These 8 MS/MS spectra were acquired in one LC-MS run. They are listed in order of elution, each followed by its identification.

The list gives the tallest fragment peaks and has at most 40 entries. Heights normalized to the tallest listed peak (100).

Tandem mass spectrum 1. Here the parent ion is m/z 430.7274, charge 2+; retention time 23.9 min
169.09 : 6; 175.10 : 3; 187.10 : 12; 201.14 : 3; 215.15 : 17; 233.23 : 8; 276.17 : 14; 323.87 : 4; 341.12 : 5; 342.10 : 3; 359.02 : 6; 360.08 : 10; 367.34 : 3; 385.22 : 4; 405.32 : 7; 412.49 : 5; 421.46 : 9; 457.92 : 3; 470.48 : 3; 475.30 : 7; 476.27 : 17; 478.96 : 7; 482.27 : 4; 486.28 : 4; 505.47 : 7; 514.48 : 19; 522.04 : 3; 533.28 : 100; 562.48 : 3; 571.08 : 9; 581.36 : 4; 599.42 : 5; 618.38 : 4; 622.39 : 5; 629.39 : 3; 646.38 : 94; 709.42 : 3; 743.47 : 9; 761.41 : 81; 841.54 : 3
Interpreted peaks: 175.10 [y(1) +R], 276.17 [y(2) +T], 405.32 [y(3) +E], 476.27 [y(4) +A], 533.28 [y(5) +G], 646.38 [y(6) +L], 323.87 [y(6)(2+)], 761.41 [y(7) +D], 215.15 [b(2) +VD], 385.22 [b(4) +LG], 629.39 [y(6)-NH3], 743.47 [y(7)-H2O], 367.34 [b(4)-H2O], 187.10 [a(2)], 421.46 [precursor-H2O(2+)]
Interpretation: VDLGAETR
ID confidence: 99%
Competing matches: n/a
Bond coverage: 7 of 7

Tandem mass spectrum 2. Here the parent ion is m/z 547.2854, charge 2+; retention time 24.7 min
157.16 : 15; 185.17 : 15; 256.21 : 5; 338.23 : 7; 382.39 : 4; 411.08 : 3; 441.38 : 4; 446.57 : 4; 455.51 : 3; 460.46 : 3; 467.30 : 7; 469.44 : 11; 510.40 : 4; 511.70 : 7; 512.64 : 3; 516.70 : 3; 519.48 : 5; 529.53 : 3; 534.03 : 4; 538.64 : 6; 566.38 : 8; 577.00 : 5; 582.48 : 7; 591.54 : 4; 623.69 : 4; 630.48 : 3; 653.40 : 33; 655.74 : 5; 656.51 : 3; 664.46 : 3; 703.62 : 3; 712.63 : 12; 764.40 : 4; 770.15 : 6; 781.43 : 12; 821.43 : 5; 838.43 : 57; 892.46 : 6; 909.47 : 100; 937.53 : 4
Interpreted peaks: 338.23 [y(2) +YR], 467.30 [y(3) +E], 566.38 [y(4) +V], 653.40 [y(5) +S], 781.43 [y(6) +Q], 838.43 [y(7) +G], 909.47 [y(8) +A], 185.17 [b(2) +AL], 256.21 [b(3) +A], 441.38 [b(5) +GQ], 764.40 [y(6)-NH3], 821.43 [y(7)-NH3], 892.46 [y(8)-NH3], 510.40 [b(6)-H2O], 157.16 [a(2) or y(1)-H2O]
Interpretation: ALAGQSVEYR
ID confidence: 99%
Competing matches: n/a
Bond coverage: 7 of 9

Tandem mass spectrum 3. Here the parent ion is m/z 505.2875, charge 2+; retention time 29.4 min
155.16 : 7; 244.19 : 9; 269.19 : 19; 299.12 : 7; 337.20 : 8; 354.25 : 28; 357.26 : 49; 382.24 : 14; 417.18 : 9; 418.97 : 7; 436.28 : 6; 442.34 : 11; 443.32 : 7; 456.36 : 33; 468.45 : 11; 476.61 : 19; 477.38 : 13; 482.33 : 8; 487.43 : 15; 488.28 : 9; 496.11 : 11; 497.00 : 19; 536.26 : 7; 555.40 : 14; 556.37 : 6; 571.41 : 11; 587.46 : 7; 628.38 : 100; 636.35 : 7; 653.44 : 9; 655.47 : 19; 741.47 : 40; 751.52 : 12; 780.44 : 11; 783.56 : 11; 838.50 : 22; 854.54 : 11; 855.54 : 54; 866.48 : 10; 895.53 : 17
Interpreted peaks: 357.26 [y(3) +PLK], 456.36 [y(4) +V], 571.41 [y(5) +D], 628.38 [y(6) +G], 741.47 [y(7) +I], 855.54 [y(8) +N], 155.16 [b(2) +GP], 269.19 [b(3) +N], 382.24 [b(4) +I], 653.44 [b(7) +GDV], 838.50 [y(8)-NH3], 536.26 [b(6)-H2O], 636.35 [b(7)-NH3], 354.25 [a(4)], 496.11 [precursor-H2O(2+)]
Interpretation: GPNIGDVPLK
ID confidence: 99%
Competing matches: n/a
Bond coverage: 6 of 9

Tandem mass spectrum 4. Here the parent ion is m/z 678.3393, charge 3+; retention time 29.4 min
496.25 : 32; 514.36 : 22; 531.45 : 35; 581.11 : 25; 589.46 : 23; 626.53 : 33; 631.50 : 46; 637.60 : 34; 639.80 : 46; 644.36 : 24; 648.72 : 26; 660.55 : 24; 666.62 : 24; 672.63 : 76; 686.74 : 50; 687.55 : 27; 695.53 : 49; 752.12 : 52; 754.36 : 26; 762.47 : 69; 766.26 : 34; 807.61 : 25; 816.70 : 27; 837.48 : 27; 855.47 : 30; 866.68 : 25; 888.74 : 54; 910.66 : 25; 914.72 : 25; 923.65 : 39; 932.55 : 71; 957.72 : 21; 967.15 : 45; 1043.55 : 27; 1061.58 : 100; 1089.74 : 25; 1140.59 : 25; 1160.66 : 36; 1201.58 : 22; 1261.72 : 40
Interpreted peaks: 762.47 [y(7)], 932.55 [y(9) +GI], 1061.58 [y(10) +E], 531.45 [y(10)(2+)], 1160.66 [y(11) +V], 581.11 [y(11)(2+)], 1261.72 [y(12) +T], 631.50 [y(12)(2+)], 695.53 [y(13)(2+) +Q], 752.12 [y(14)(2+) +L], 816.70 [y(15)(2+) +E], 888.74 [y(17)(2+) +GS], 644.36 [b(6)], 1043.55 [y(10)-H2O], 807.61 [y(15)-H2O(2+)], 754.36 [b(7)-H2O], 855.47 [b(8)-H2O], 1140.59 [b(11)-H2O], 672.63 [precursor-H2O(3+)]
Interpretation: QEGSELQTVEGIGEKTAEK
ID confidence: 99%
Competing matches: n/a
Bond coverage: 9 of 18

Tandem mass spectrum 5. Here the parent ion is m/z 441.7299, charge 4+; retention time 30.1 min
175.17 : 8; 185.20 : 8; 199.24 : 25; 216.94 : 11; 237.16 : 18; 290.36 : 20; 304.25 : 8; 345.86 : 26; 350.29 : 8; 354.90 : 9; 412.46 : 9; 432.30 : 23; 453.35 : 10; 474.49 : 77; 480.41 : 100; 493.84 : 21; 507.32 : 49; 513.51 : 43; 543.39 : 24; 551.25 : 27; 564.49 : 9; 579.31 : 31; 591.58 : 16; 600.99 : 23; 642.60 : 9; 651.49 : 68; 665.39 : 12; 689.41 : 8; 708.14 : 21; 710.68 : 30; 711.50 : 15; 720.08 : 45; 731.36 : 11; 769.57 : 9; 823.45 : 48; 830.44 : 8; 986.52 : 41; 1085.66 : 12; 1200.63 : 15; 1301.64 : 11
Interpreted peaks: 175.17 [y(1) +R], 304.25 [y(2) +E], 432.30 [y(3) +K], 216.94 [y(3)(2+)], 579.31 [y(4) +F], 290.36 [y(4)(2+)], 354.90 [y(5)(2+) +E], 823.45 [y(6) +D], 412.46 [y(6)(2+)], 986.52 [y(7) +Y], 493.84 [y(7)(2+)], 1085.66 [y(8) +V], 543.39 [y(8)(2+)], 1200.63 [y(9) +D], 600.99 [y(9)(2+)], 1301.64 [y(10) +T], 651.49 [y(10)(2+)], 720.08 [y(11)(2+) +H], 480.41 [y(11)(3+)], 769.57 [y(12)(2+) +V], 513.51 [y(12)(3+)], 551.25 [y(13)(3+) +I], 564.49 [b(5)], 731.36 [b(12)(2+)], 642.60 [y(10)-H2O(2+)], 199.24 [a(2)]
Interpretation: LIVHTDVYDEFKER
ID confidence: 99%
Competing matches: n/a
Bond coverage: 13 of 13

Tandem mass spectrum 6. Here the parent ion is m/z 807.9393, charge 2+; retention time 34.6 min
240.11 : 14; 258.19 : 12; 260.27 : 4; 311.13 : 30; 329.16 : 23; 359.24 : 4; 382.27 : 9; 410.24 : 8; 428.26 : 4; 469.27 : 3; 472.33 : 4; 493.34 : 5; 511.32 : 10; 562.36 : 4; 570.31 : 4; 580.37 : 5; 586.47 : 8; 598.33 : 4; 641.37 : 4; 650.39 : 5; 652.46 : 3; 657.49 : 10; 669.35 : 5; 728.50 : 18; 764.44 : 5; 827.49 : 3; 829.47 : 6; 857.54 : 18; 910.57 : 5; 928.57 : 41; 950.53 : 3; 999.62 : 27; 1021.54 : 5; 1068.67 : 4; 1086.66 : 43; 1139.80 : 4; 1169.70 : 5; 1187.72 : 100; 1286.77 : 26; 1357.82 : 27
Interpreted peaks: 260.27 [y(2) +LK], 359.24 [y(3) +V], 472.33 [y(4) +L], 586.47 [y(5) +N], 657.49 [y(6) +A], 728.50 [y(7) +A], 857.54 [y(8) +E], 928.57 [y(9) +A], 999.62 [y(10) +A], 1086.66 [y(11) +S], 1187.72 [y(12) +T], 1286.77 [y(13) +V], 1357.82 [y(14) +A], 258.19 [b(2) +EQ], 329.16 [b(3) +A], 428.26 [b(4) +V], 910.57 [y(9)-H2O], 1068.67 [y(11)-H2O], 1169.70 [y(12)-H2O], 240.11 [b(2)-H2O], 311.13 [b(3)-H2O], 410.24 [b(4)-H2O], 511.32 [b(5)-H2O], 598.33 [b(6)-H2O], 669.35 [b(7)-H2O]
Interpretation: EQAVTSAAEAANLVLK
ID confidence: 99%
Competing matches: n/a
Bond coverage: 13 of 15

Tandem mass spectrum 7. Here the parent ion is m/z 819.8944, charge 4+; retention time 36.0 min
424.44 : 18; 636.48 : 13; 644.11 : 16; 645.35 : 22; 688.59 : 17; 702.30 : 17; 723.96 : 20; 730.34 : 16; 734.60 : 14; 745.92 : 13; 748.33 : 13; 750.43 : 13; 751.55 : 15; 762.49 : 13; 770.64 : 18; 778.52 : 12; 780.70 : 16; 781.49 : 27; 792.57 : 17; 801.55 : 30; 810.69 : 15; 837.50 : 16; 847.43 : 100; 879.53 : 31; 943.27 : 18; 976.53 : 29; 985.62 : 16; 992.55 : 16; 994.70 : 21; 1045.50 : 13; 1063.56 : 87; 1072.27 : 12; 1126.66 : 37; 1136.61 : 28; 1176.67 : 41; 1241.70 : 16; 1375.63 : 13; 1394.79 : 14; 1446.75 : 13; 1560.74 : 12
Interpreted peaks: 636.48 [y(5)], 750.43 [y(6) +N], 847.43 [y(7) +P], 424.44 [y(7)(2+)], 976.53 [y(8) +E], 1063.56 [y(9) +S], 1176.67 [y(10) +L], 645.35 [y(11)(2+) +I], 1136.61 [b(11)], 1375.63 [b(14) +PAA], 688.59 [b(14)(2+)], 1446.75 [b(15) +A], 723.96 [b(15)(2+)], 1560.74 [b(16) +N], 780.70 [b(16)(2+)], 837.50 [b(17)(2+) +I], 994.70 [b(20)(2+) +QDA], 1045.50 [y(9)-H2O], 1126.66 [y(21)-H2O(2+)], 985.62 [b(20)-H2O(2+)]
Interpretation: ASAFTDYHGGEPAAANIQDAILSEPNAIYNR
ID confidence: 90%
Competing matches: n/a
Bond coverage: 12 of 30

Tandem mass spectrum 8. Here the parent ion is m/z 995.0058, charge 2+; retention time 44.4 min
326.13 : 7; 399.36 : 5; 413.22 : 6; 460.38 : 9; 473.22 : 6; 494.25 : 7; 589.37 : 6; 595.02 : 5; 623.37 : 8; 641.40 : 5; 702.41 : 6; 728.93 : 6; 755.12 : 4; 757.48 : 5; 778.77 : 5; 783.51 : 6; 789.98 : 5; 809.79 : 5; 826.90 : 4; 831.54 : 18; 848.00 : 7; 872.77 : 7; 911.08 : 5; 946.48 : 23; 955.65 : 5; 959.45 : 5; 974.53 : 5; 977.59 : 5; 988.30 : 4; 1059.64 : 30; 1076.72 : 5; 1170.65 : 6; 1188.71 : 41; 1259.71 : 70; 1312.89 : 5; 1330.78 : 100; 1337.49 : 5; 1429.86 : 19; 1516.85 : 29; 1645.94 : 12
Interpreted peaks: 460.38 [y(4)], 589.37 [y(5) +E], 831.54 [y(7) +EI], 946.48 [y(8) +D], 1059.64 [y(9) +I], 1188.71 [y(10) +E], 595.02 [y(10)(2+)], 1259.71 [y(11) +A], 1330.78 [y(12) +A], 1429.86 [y(13) +V], 1516.85 [y(14) +S], 1645.94 [y(15) +E], 473.22 [b(4)], 1170.65 [y(10)-H2O], 326.13 [b(3)-H2O], 641.40 [b(6)-H2O], 783.51 [b(8)-H2O]
Interpretation: ETLESVAAEIDEIEATIR
ID confidence: 99%
Competing matches: n/a
Bond coverage: 11 of 17

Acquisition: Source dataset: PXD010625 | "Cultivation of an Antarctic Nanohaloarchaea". The sample: run type: fraction series; organism: Candidatus Nanohaloarchaeum antarcticus with Halorubrum lacusprofundi (enrichment co-culture); material: cells (whole cell protein extract); extract: SDS-PAGE gel slice, in-gel trypsin digest; fraction: gel slice 95-175 kDa. The protein sample was treated with trypsin for digestion. What were the spectra measured on? Orbitrap Fusion Lumos. Fragment m/z values are accurate only to about 0.5.